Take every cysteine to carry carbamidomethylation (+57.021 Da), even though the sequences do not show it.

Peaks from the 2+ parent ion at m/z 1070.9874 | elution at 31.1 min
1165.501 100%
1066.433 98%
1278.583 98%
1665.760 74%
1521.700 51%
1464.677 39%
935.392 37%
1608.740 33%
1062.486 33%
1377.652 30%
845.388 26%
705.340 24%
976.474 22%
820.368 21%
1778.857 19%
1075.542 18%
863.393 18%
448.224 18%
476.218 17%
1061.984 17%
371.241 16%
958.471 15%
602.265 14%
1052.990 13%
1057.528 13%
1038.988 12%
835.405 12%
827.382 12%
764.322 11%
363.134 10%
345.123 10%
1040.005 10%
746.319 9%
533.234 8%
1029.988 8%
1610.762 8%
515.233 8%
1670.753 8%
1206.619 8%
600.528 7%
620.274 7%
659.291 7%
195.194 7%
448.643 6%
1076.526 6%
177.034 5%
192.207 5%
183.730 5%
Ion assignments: 371.24 -> y3 +PVR, 705.34 -> y6 +SSC, 820.37 -> y7 +D, 935.39 -> y8 +D, 1066.43 -> y9 +M, 1165.50 -> y10 +V, 1278.58 -> y11 +I, 1377.65 -> y12 +V, 1464.68 -> y13 +S, 1521.70 -> y14 +G, 1608.74 -> y15 +S, 1665.76 -> y16 +G, 1778.86 -> y17 +L, 363.13 -> b4, 476.22 -> b5 +L, 533.23 -> b6 +G, 620.27 -> b7 +S, 764.32 -> b9 +GS, 863.39 -> b10 +V, 976.47 -> b11 +I, 1075.54 -> b12 +V, 345.12 -> b4-H2O, 515.23 -> b6-H2O, 602.27 -> b7-H2O, 659.29 -> b8-H2O, 746.32 -> b9-H2O, 845.39 -> b10-H2O, 958.47 -> b11-H2O, 1057.53 -> b12-H2O, 448.22 -> a5, 835.41 -> a10, 1038.99 -> parent-CH4SO(2+), 1061.98 -> parent-H2O(2+), 1062.49 -> parent-NH3(2+)
Top candidate: AGSM[Oxidation]LGSGSVIVMDDSSCPVR
P(correct): 99%
Molecular formula: C85H145N25O33S3
Calculated monoisotopic mass: 2139.9599 Da
Precursor mass error: +0.2 ppm
Matched intensity: 90%
Cleavages seen: 13 of 20
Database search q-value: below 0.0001
Protein's organism: Ferrimicrobium acidiphilum

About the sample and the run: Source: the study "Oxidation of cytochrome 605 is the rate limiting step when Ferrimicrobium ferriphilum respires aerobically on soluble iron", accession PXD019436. Organism of origin: Ferrimicrobium acidiphilum DSM 19497. Sample details: strain: DSM 19497; material: cells. The proteins underwent trypsin digestion. Spectra from Orbitrap Fusion, fragmentation method HCD.